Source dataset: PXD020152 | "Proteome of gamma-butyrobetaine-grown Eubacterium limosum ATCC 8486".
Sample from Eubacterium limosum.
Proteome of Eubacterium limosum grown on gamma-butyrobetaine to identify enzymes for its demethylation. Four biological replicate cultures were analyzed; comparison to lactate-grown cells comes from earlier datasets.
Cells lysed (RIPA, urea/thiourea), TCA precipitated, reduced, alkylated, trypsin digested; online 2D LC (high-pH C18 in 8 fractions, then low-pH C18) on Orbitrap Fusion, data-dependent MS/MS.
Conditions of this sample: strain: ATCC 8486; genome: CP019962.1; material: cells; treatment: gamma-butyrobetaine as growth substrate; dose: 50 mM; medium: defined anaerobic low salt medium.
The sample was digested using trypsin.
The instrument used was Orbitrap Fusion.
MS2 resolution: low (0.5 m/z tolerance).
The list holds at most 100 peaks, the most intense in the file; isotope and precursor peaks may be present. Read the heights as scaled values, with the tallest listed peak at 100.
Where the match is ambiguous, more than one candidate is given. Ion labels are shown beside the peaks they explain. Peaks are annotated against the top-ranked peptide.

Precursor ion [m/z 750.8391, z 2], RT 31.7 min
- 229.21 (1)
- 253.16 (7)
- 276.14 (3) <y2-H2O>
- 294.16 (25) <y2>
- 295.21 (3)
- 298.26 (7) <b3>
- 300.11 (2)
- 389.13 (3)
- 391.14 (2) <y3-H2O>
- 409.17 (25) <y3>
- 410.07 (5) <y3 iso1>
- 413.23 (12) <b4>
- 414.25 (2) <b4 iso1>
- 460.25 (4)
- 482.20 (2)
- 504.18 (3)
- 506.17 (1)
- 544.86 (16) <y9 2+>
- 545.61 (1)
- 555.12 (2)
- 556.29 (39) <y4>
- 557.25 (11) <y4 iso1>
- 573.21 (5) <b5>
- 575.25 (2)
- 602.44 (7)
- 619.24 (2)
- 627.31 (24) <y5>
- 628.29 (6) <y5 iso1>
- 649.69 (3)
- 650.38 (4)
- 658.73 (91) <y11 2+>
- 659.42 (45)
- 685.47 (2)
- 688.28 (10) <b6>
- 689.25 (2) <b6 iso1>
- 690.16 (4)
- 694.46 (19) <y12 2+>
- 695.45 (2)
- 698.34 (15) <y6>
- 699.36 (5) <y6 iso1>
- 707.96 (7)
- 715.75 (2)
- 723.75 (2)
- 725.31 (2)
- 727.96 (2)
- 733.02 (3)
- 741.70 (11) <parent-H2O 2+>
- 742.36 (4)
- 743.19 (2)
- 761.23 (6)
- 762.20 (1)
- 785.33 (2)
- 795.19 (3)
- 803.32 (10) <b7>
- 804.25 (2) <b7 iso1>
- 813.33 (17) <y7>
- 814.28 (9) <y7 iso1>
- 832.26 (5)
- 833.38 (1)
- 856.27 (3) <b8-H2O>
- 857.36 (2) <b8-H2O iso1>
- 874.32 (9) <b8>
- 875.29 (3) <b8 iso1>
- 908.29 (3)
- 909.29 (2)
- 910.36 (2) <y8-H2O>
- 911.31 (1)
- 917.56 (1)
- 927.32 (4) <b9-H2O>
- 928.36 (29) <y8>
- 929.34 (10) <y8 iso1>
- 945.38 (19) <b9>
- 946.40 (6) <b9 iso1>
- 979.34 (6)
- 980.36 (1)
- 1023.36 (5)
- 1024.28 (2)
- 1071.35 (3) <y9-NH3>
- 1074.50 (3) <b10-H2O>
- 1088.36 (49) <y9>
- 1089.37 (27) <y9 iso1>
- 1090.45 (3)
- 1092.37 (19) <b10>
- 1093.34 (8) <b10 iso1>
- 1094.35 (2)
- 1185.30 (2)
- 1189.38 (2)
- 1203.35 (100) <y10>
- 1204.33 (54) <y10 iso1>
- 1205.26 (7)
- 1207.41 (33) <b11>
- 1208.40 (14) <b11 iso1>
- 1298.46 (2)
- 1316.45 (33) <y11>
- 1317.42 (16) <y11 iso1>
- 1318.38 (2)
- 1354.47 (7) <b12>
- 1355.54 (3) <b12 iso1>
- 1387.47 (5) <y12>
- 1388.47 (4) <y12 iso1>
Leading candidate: IAIDC[Carbamidomethyl]DDAAFDFK
Match confidence: 99%
Bonds covered: 12 of 12 | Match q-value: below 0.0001 | Source protein: Ribose-5-phosphate isomerase (B2M23_01950, A0AAC9QRL3) | Residues: 3-15 | Organism: Eubacterium limosum | Residues the ladder does not order: none